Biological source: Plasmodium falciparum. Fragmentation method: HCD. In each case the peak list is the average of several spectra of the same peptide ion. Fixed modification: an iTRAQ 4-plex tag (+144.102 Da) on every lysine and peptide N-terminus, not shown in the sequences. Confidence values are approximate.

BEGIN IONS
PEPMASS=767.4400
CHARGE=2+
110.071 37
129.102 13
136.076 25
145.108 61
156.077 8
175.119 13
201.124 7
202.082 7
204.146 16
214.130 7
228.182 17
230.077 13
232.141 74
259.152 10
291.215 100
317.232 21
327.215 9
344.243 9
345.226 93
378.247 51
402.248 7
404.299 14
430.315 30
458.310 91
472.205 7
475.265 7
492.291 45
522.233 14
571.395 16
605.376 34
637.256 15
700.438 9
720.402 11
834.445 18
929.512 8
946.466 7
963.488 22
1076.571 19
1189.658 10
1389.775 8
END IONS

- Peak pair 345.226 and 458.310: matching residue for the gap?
  The separation is 113.084, consistent with leucine or isoleucine (L/I) at residue mass 113.084.

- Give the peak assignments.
  y1 +K = 291.215, y2 +S = 378.247, y3 +N = 492.291, y4 +I = 605.376, y5 +D = 720.402, y6 +N = 834.445, y7 +E = 963.488, y8 +L = 1076.571, y9 +L = 1189.658, b1 +S = 232.141, b2 +I = 345.226, b3 +L = 458.310, b4 +L = 571.395, b5 +E = 700.438, b7 +ND = 929.512, y3-17 = 475.265, y7-17 = 946.466, b2-18 = 327.215, a1 = 204.146, a2 = 317.232, a3 = 430.315, internal-NS = 202.082, internal-ND = 230.077, internal-LEND = 472.205, whole tag = 145.108

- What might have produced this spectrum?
  SILLENDINSK (0.99)

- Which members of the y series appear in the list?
  y1, y2, y3, y4, y5, y6, y7, y8 and y9.

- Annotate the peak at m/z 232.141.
  Ion b1 is the peak at m/z 232.141: the first residue (S), charge 1+.